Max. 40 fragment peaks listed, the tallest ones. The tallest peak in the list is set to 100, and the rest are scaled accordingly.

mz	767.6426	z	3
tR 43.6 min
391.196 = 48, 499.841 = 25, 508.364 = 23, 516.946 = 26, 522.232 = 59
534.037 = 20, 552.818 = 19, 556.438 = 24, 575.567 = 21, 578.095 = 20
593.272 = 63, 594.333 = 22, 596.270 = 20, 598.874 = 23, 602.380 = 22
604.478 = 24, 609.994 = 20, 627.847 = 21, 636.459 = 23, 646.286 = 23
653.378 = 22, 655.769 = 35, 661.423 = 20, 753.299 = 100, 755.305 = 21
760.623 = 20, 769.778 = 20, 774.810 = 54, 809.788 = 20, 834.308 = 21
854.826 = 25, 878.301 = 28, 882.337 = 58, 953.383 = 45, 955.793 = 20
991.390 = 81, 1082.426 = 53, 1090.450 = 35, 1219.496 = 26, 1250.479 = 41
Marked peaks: y3+ 391.196, y4+ 522.232, y5+ 593.272, y6+ 753.299, y7+ 882.337, y8+ 953.383, y9+ 1082.426, y11++ 655.769, b7+ 878.301, b8+ 991.390, b9+ 1090.450, b10+ 1219.496, b13++ 774.810, b14++ 854.826
Candidates: {"GPDHEY(ph)VLVEEAEC(cam)AMSER": 0.99}
Calculated mass: 2299.9127 Da | Precursor mass error: -2.9 ppm | Protein match: tRNA-splicing endonuclease subunit Sen2 (TSEN2, Q8NCE0) | Residues: 252-270 | Residues the ladder does not order: G1-V7, S17-R19

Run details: Sample source (organism): Homo sapiens. Cleavage enzyme: trypsin.